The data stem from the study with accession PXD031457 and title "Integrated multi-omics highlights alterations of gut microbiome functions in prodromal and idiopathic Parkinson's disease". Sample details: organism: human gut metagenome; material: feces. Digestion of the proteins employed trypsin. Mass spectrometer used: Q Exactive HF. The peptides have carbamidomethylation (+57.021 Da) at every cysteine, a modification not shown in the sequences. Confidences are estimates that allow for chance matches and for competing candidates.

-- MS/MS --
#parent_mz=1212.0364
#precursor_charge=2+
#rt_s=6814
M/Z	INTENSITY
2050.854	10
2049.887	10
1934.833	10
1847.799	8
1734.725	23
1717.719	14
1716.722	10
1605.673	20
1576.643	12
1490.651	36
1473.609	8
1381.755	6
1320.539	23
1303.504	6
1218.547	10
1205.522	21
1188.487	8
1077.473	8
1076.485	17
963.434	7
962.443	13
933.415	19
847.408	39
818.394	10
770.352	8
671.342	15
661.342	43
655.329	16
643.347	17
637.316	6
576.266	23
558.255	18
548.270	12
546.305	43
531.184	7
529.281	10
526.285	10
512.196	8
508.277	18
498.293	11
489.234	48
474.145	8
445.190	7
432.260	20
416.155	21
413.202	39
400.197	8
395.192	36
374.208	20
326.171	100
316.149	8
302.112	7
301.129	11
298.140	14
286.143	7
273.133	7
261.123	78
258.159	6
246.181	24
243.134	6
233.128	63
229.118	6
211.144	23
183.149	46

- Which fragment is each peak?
  y2 246.181; y3 432.260; y4 546.305; y6 847.408; y7 962.443; y8 1076.485; y9 1205.522; y10 1320.539; y12 1490.651; y13 1605.673; y14 1734.725; y15 1847.799; y16 1934.833; y17 2049.887; b2 261.123; b3 374.208; b4 489.234; b5 576.266; b7 818.394; b8 933.415; b11 1218.547; b14 1576.643; y4-NH3 529.281; y9-NH3 1188.487; y10-NH3 1303.504; y12-NH3 1473.609; y14-H2O 1716.722; y14-NH3 1717.719; b5-H2O 558.255; b6-H2O 671.342; a2 233.128; a5 548.270; int PI-CO 183.149; int PI 211.144; int ID 229.118; int IE 243.134; int NW-CO 273.133; int IDS-H2O 298.140; int NW 301.129; int DW 302.112; int IDS 316.149; int PID 326.171; int NWV 400.197; int PIDS 413.202; int NDW 416.155; int DSIE 445.190; int DEND 474.145; int PIDSI 526.285; int NDWD 531.184; int PIDSIE 655.329

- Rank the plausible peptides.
  YPIDSIEDGLDENDWDNWVK
P(correct): 99%

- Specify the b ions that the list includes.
  b2, b3, b4, b5, b7, b8, b11 and b14.